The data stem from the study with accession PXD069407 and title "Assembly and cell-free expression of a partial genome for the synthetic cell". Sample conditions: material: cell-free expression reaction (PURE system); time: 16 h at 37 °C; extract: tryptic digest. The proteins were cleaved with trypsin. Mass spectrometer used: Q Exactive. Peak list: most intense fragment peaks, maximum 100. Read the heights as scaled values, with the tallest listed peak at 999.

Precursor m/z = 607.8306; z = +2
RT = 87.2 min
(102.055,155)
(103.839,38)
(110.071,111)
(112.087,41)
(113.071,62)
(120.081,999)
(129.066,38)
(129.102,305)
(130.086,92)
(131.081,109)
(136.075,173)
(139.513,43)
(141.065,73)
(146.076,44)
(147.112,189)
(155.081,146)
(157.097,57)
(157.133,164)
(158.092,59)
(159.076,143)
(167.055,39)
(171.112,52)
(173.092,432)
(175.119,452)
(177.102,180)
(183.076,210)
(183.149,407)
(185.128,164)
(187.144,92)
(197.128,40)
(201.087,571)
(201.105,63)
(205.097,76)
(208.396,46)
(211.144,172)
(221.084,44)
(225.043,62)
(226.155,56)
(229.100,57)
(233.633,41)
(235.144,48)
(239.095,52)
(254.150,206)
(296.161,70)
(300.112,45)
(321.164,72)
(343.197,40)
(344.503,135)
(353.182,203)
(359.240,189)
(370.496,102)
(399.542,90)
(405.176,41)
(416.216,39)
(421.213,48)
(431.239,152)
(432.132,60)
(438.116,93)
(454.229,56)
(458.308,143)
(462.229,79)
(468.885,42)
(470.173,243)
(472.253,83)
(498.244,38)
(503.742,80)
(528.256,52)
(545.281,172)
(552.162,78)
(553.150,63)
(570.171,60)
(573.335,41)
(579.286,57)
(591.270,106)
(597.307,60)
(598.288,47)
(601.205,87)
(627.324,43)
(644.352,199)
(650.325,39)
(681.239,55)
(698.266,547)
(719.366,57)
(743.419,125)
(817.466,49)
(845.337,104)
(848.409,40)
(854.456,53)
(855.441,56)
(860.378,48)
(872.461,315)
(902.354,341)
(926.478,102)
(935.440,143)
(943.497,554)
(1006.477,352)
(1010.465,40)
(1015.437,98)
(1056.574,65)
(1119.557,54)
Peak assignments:
mz,ion
120.081,imm(F)
943.497,y8
872.461,y7
129.102,y1-H2O
254.150,b3-H2O
644.352,y5
147.112,y1
545.281,y4
102.055,imm(E)
431.239,y3
159.076,b2
743.419,y6
110.071,imm(H)
131.081,a2
926.478,y8-NH3
130.086,y1-NH3
472.253,y8++
141.065,b2-H2O
1056.574,y9
454.229,b5-H2O
855.441,y7-NH3
854.456,y7-H2O
528.256,y4-NH3
627.324,y5-NH3
343.197,b4
498.244,int. VNHF
First choice: GTIAEVVNHFK
Reliability: firm
Modified residues: none
Precursor error: +0.9 ppm
Measured neutral mass: 1213.647 Da
Cleavage: one end was not made by the enzyme